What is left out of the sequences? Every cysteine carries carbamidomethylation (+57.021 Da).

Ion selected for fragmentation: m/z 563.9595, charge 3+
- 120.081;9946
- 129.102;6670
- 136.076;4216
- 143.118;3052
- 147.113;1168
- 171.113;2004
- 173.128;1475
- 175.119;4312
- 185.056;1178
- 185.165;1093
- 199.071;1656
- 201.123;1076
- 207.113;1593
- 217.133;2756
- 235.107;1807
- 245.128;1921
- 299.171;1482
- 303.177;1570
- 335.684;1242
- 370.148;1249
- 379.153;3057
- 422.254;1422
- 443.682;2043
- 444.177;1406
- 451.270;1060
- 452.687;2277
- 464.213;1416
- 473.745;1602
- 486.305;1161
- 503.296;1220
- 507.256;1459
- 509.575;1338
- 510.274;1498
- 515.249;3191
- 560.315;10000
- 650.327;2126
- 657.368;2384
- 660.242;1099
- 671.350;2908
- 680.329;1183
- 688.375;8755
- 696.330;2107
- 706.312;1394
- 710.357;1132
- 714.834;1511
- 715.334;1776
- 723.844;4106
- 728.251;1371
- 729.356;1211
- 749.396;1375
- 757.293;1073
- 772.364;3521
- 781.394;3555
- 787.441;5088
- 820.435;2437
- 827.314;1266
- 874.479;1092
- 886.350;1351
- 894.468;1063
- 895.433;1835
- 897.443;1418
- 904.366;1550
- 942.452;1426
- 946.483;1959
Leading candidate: GLKNEADAAAVEAM[+15.9949]RK, high
Chemical formula: C69H120N22O25S; Calculated monoisotopic mass: 1688.8516 Da; Mass error: +3.0 ppm; Matched intensity: 15%; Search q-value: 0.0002; Stretches of unproven order: G1-L2, N4-A9, E12-R15
Peak labels:
147.113  y(1) +K
650.327  y(5)
749.396  y(6) +V
820.435  y(7) +A
696.330  y(13)(2+)
507.256  y(14)(3+) +K
171.113  b(2) +GL
129.102  y(1)-H2O
143.118  a(2)

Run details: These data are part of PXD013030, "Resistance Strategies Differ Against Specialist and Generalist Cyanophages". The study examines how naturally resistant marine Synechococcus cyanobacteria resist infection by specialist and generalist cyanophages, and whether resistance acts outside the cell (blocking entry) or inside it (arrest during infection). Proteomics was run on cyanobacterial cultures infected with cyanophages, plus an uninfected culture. Proteins extracted in 2% SDC with sonication, reduced, alkylated and digested twice with trypsin, desalted on C18 tips; label-free reverse-phase nanoLC (180 min gradient) on a Q Exactive Plus, positive mode, top-10 HCD. Sample details: organism: Synechococcus; treatment: cyanophage infection. enzyme=trypsin. The spectra were recorded with HCD fragmentation.